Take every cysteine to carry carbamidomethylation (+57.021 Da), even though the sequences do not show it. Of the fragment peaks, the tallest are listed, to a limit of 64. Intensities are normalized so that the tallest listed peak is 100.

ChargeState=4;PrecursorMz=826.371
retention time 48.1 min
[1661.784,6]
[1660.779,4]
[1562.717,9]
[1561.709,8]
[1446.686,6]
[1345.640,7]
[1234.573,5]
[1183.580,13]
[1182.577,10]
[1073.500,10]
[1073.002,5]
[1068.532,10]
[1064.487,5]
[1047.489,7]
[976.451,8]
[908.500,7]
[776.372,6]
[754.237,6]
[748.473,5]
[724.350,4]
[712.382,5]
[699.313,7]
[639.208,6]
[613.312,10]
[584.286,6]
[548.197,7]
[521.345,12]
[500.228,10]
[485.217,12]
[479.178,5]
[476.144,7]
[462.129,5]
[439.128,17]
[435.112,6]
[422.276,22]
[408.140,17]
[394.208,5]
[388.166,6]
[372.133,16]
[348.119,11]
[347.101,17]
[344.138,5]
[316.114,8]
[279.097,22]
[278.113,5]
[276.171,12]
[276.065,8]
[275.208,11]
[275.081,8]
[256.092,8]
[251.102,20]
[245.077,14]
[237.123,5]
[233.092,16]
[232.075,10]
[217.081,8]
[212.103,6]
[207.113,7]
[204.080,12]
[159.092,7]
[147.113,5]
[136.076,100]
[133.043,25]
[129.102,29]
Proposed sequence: YDCADEYIKPNCIVDTYNCCNLVFKK
Chance of being right: 0.99
Formula: C143H216N36O46S4
Calculated monoisotopic mass: 3301.4552 Da
Intensity explained: 84%
Cleavages seen: 16 of 25
Order not shown by the fragments: Y1-D2, A4-E6, Y7-K9, P10-I13, N21-L22
Labelled peaks:
  129.102 y1-H2O
  133.043 imm. C(cam)
  136.076 imm. Y
  147.113 y1
  204.080 CA-CO internal
  212.103 PN internal
  217.081 DT internal
  232.075 CA internal
  245.077 DE internal
  251.102 a2
  275.081 NC internal
  275.208 y2
  276.065 DC internal
  276.171 FK internal
  278.113 YN internal
  279.097 b2
  316.114 ADE internal
  347.101 DCA internal
  372.133 PNC internal
  388.166 NCI internal
  408.140 DEY internal
  422.276 y3
  435.112 NCC internal
  439.128 b3
  462.129 DCAD internal
  476.144 CADE internal
  479.178 ADEY internal
  485.217 PNCI internal
  500.228 KPNC internal
  521.345 y4
  548.197 CCNL internal
  584.286 PNCIV internal
  699.313 PNCIVD internal
  748.473 y6
  754.237 b6
  908.500 y7
  1064.487 y17-NH3^2
  1068.532 y8
  1073.002 y17^2
  1073.500 y17^2 isotope
  1182.577 y9
  1183.580 y9 isotope
  1345.640 y10
  1446.686 y11
  1561.709 y12
  1562.717 y12 isotope
  1660.779 y13
  1661.784 y13 isotope

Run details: The digesting enzyme was trypsin. MS instrument: Q Exactive.